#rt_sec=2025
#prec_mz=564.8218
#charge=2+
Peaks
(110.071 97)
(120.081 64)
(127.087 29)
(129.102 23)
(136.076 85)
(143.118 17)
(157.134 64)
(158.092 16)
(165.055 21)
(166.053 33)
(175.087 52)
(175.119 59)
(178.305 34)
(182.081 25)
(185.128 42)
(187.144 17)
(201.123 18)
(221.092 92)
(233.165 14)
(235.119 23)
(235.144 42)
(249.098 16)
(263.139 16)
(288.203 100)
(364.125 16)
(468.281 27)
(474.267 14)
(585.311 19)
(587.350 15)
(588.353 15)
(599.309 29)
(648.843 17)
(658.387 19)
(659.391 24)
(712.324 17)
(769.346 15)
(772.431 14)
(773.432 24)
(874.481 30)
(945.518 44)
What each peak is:
157.13  a2
158.09  y1-NH3
175.12  y1
185.13  b2
288.20  y2
474.27  y4
587.35  y5
658.39  y6
772.43  y7
Proposed sequence: ALATNALADLR - 99%
PTMs: none | Elemental formula: C48H85N15O16 | Calculated monoisotopic mass: 1127.6299 Da | Share of listed intensity explained: 26% | Measured neutral mass: 1127.629 Da | Order not fixed by the main ion series: A1-L2, A3-T4, A8-D9

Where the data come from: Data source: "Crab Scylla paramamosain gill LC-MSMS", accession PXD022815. Origin (species): Scylla paramamosain. Proteins were digested with trypsin. Run on Orbitrap Fusion Lumos, fragmented with HCD.